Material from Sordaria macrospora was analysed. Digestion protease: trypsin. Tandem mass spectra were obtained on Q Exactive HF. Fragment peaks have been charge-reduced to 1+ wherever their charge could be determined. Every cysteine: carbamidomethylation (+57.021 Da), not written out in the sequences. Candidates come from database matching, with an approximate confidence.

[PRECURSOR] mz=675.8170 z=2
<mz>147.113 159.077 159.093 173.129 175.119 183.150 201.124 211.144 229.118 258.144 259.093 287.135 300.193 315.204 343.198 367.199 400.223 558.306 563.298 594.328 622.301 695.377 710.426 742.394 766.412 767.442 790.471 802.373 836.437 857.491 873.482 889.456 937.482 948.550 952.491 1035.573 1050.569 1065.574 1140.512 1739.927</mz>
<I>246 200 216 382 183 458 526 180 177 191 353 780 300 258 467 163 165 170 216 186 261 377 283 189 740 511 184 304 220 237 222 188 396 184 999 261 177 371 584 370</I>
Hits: no confident match
Neutral mass: 1349.619 Da